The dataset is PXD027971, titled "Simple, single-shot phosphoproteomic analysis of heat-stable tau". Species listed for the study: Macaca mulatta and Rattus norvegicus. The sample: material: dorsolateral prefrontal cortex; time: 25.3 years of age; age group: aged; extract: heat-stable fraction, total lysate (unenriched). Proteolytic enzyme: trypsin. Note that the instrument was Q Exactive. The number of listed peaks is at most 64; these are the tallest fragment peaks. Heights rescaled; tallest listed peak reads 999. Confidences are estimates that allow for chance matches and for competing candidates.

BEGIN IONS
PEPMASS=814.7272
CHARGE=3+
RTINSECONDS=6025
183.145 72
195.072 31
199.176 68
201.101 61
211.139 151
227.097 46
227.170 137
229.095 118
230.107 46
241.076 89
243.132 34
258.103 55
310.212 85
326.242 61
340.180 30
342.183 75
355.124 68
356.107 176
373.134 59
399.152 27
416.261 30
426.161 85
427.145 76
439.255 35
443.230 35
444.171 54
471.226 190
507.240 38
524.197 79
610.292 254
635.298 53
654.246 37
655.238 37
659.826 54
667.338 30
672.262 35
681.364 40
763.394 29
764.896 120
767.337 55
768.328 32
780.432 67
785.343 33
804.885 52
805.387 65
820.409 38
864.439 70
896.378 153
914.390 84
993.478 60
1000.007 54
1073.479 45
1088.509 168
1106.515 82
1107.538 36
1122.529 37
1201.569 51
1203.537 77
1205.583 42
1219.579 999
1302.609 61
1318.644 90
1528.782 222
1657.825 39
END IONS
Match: QEDAPMIEPLVPEETKQSSGEK (confidence 99%)
Mods: none
Precursor error: -1.4 ppm
Bonds covered: 13 of 21
Fragment ions:
507.240 y5
635.298 y6
763.394 y7
864.439 y8
993.478 y9
1122.529 y10
1219.579 y11
610.292 y11++
1318.644 y12
659.826 y12++
1528.782 y14
764.896 y14++
1657.825 y15
1000.007 y18++
373.134 b3
444.171 b4
672.262 b6
785.343 b7
914.390 b8
1201.569 y11-H2O
820.409 y15-H2O++
355.124 b3-H2O
356.107 b3-NH3
426.161 b4-H2O
427.145 b4-NH3
524.197 b5-NH3
655.238 b6-NH3
767.337 b7-H2O
768.328 b7-NH3
896.378 b8-H2O
1106.515 b10-H2O
1205.583 b11-H2O
243.132 int. IE
310.212 int. PLV
342.183 int. PMI
439.255 int. EPLV
471.226 int. PMIE
681.364 int. PMIEPL